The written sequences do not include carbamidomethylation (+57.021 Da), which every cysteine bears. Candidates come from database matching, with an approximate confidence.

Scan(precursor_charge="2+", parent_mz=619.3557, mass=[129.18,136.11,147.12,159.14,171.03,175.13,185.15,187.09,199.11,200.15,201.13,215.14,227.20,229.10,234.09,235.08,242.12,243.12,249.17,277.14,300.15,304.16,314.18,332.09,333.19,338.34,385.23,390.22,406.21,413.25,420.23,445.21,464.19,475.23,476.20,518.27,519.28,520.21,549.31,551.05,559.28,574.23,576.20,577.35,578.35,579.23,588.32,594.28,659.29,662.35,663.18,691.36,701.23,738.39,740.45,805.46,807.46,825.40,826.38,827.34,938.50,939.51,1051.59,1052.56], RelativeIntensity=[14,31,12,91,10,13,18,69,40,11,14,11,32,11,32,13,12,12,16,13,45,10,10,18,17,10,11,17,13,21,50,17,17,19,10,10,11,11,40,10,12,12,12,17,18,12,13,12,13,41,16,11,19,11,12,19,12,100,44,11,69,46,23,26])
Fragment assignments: y1 (147.12), y2 (234.09), y3 (333.19), y4 (420.23), y5 (549.31), y6 (662.35), y7 (825.40), y8 (938.50), y9 (1051.59), b2 (187.09), b3 (300.15), b4 (413.25), y1-H2O (129.18), a2 (159.14), a4 (385.23), b5 or y10++ (576.20), immonium Y (136.11), y6 13C (663.18), y7 13C (826.38), y8 13C (939.51)
Proposed peptide: SVILYLESVSK
Confidence: very strong, 99%
Mass error: +0.2 ppm
Share of listed intensity explained: 55%
Bond coverage: 9 of 10
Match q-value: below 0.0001
Protein match: ABC-type quaternary amine transporter (Tery_3222, Q10ZI4)
Position in protein: 4-14
Taxon: Trichodesmium erythraeum
Observed mass: 1236.697 Da
Order taken from the database: S1-V2

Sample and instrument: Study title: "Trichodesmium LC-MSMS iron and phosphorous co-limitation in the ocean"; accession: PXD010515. The material is from Trichodesmium erythraeum IMS101. The sample: strain: IMS101. Proteins were cut into peptides with trypsin. Tandem mass spectra were obtained on Orbitrap Fusion. Fragment m/z values are accurate only to about 0.5.